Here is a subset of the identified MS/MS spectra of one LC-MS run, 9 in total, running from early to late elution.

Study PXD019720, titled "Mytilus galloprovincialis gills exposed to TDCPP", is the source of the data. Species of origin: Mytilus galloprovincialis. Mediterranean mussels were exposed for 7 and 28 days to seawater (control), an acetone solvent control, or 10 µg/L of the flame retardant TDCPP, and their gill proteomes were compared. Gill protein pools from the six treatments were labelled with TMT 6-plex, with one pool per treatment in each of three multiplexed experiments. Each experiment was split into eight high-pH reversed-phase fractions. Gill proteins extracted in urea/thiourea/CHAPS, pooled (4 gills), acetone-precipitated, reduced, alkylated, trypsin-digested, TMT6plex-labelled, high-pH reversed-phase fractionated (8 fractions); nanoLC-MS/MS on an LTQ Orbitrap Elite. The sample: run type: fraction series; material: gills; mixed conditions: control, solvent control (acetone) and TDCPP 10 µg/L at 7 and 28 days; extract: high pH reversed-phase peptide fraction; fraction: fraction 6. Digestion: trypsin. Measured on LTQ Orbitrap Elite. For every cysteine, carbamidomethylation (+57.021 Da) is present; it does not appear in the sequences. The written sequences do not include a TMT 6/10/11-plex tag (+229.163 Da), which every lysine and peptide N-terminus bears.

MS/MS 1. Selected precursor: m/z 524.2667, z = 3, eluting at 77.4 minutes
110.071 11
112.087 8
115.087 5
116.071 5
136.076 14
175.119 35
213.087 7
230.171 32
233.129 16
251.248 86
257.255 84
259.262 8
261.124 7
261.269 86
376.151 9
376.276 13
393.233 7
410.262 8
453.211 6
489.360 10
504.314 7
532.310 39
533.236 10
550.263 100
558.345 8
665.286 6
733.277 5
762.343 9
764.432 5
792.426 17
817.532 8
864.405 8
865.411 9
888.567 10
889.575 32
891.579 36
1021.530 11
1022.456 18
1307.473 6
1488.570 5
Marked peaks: 175.12: y_1 +R; 453.21: y_3 +YD; 550.26: y_4 +P; 665.29: y_5 +D; 762.34: y_6 +P; 1022.46: y_8 +PY; 393.23: b_1 +Y; 1021.53: b_6; 533.24: y_4-NH3; 532.31: b_2-NH3; 792.43: b_4-NH3; 376.15: YPD internal; 112.09: immonium R-NH3; 136.08: immonium Y; 230.17: cleaved tag
Putative peptide: YRPYPDPYDR, probability 99%
Intensity explained: 40% | Organism: Mytilus galloprovincialis

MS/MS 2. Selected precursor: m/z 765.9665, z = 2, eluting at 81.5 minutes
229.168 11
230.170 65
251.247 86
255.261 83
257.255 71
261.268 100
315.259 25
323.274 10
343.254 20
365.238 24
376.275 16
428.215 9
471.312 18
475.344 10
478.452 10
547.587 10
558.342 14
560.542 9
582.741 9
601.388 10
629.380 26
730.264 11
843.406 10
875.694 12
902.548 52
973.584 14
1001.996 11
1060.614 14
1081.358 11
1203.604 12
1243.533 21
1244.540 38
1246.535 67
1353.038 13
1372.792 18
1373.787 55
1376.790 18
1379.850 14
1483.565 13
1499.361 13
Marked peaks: 376.28: y_1 +K; 475.34: y_2 +V; 902.55: y_6; 973.58: y_7 +A; 1060.61: y_8 +S; 343.25: b_1 +L; 471.31: b_2 +Q; 558.34: b_3 +S; 629.38: b_4 +A; 315.26: a_1; 601.39: a_4; 230.17: cleaved tag
Putative peptide: LQSAPTQTVK, probability 99%
Intensity explained: 27% | Organism: Mytilus galloprovincialis

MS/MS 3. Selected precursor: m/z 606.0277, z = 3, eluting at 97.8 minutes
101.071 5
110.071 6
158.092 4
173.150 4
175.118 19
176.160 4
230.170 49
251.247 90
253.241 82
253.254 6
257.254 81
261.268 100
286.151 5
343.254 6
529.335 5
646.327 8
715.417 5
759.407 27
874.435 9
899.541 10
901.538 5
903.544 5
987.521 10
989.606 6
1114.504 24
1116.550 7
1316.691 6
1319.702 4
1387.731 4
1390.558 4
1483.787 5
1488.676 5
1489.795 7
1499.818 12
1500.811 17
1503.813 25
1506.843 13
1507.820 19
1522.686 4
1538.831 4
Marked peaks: 175.12: y_1 +R; 646.33: y_5; 759.41: y_6 +I; 874.44: y_7 +D; 987.52: y_8 +L; 1116.55: y_9 +E; 343.25: b_1 +L; 529.34: b_5²⁺; 158.09: y_1-NH3; 286.15: y_2-NH3; 101.07: immonium Q; 230.17: cleaved tag
Putative peptide: LKELDINTQQR, probability 90%
Intensity explained: 22% | Organism: Mytilus galloprovincialis

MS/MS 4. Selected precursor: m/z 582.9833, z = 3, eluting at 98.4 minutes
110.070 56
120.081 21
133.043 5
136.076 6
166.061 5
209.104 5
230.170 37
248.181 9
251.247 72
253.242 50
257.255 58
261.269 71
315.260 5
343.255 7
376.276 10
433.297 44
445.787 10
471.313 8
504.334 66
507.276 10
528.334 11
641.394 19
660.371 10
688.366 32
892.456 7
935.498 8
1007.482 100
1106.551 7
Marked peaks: 376.28: y_1 +K; 433.30: y_2 +G; 504.33: y_3 +A; 641.39: y_4 +H; 343.26: b_1 +L; 471.31: b_3 +GA; 528.33: b_4 +G; 688.37: b_5 +C; 892.46: b_7 +FG; 1007.48: b_8 +D; 1106.55: b_9 +V; 315.26: a_1; 660.37: a_5; 209.10: HA internal; 110.07: immonium H; 120.08: immonium F; 133.04: immonium C(cam); 230.17: cleaved tag
Putative peptide: LGAGCFGDVHAGK, probability 99%
Intensity explained: 60% | Organism: Mytilus galloprovincialis

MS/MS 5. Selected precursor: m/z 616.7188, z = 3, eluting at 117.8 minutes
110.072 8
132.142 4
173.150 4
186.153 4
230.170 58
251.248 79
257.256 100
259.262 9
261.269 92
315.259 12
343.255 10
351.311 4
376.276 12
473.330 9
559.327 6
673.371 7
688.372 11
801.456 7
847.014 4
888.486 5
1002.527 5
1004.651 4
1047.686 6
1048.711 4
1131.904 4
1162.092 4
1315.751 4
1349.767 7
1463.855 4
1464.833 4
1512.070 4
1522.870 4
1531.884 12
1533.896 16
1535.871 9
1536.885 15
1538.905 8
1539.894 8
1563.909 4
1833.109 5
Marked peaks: 376.28: y_1 +K; 1047.69: y_5; 343.26: b_1 +L; 559.33: b_3 +SE; 688.37: b_4 +E; 801.46: b_5 +I; 888.49: b_6 +S; 1002.53: b_7 +N; 315.26: a_1; 230.17: cleaved tag
Putative peptide: LSEEISNLKK, probability 90%
Intensity explained: 23% | Organism: Mytilus galloprovincialis

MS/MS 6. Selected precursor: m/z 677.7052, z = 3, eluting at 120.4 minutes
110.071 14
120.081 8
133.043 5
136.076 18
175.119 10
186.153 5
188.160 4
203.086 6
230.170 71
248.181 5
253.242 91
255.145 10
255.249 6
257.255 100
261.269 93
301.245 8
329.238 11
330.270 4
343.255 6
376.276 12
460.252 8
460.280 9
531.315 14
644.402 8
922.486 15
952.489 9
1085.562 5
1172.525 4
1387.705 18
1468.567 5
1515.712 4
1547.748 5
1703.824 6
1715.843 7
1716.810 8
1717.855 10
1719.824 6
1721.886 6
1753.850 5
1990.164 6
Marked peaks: 175.12: y_1 +R; 460.25: y_4 +TSP; 1387.71: y_9; 329.24: b_1 +V; 460.28: b_2 +M; 531.32: b_3 +A; 644.40: b_4 +I; 922.49: b_6 +YD; 1085.56: b_7 +Y; 255.15: y_2-NH3; 301.25: a_1; 136.08: immonium Y; 230.17: cleaved tag
Putative peptide: VMAIYDYKETSPR, probability 99%
Intensity explained: 32% | Organism: Mytilus galloprovincialis

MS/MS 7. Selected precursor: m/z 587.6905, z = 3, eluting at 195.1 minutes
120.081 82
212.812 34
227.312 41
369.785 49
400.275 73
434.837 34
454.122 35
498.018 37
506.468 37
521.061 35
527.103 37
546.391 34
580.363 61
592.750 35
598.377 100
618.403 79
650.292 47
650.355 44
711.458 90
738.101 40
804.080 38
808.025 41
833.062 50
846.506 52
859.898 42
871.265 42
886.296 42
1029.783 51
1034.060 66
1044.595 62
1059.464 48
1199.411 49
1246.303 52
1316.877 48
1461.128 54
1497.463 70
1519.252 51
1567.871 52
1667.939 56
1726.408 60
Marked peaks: 618.40: y_3 +LEK; 846.51: y_5 +EV; 400.28: b_2 +GI; 598.38: b_4 +PT; 711.46: b_5 +I; 1044.60: b_8 +FGE; 580.36: b_4-H2O; 120.08: immonium F
Putative peptide: GIPTIFGEVLEK, probability 99%
Intensity explained: 29% | Organism: Mytilus galloprovincialis

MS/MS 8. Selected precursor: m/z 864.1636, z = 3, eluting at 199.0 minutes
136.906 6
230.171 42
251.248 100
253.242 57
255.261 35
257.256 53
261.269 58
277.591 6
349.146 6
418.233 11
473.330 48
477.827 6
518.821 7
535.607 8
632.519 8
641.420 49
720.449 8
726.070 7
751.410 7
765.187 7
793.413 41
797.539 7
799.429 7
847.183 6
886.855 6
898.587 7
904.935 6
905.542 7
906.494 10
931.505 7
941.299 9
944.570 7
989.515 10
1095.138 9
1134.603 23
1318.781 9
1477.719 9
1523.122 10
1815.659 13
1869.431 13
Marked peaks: 473.33: y_2 +PK; 641.42: y_4 +PA; 418.23: b_2 +MG; 793.41: b_5 +IFD; 906.49: b_6 +L; 1134.60: b_8 +LD; 230.17: cleaved tag
Putative peptide: MGIFDLLDEESKLPAPK, probability 90%
Intensity explained: 30% | Organism: Mytilus galloprovincialis

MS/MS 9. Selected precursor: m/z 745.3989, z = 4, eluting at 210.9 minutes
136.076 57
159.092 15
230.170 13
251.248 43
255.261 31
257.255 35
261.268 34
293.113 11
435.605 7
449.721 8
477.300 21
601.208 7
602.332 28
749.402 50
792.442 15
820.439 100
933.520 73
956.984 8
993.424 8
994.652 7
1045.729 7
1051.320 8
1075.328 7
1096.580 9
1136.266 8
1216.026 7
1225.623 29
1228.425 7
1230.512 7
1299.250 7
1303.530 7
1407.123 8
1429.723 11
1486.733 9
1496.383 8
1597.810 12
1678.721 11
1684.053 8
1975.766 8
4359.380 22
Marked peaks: 994.65: y_4; 602.33: b_4; 749.40: b_5 +F; 820.44: b_6 +A; 933.52: b_7 +L; 1096.58: b_8 +Y; 1225.62: b_9 +E; 792.44: a_6; 293.11: YE internal; 136.08: immonium Y; 159.09: immonium W; 230.17: cleaved tag
Putative peptide: DIGSFALYEIWDSEENFKK, probability 90%
Intensity explained: 53% | Organism: Mytilus galloprovincialis